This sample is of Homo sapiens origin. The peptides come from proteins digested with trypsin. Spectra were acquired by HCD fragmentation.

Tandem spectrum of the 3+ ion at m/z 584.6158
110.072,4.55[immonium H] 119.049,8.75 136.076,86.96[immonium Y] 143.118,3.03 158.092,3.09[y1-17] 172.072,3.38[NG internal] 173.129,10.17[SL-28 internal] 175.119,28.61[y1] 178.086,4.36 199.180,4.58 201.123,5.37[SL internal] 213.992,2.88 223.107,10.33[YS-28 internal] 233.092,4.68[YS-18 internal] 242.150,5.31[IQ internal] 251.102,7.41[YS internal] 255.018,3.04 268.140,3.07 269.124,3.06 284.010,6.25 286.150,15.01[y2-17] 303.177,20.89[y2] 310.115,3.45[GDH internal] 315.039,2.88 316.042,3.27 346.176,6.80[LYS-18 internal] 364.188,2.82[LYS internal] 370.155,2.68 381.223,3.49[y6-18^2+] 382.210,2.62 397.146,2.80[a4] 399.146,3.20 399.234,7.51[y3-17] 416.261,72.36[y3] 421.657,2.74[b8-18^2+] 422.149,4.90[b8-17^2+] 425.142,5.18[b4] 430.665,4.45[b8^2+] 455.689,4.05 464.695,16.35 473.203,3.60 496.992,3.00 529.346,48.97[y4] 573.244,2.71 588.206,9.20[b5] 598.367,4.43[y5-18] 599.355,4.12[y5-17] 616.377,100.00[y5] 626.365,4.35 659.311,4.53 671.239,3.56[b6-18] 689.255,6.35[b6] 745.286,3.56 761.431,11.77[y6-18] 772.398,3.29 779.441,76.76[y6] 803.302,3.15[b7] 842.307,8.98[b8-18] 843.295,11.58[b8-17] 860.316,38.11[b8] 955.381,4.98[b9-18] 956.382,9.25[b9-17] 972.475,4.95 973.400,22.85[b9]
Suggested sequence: N[Deamidated]GDHYTNGLYSLIQR (very high, 99%)
Modifications: deamidation on N1; Formula: C76H114N22O26; Error: -1.1 ppm; Cleavages seen: 11 of 14; Organism: Homo sapiens; Measured neutral mass: 1750.826 Da; Order taken from the database: N1-H4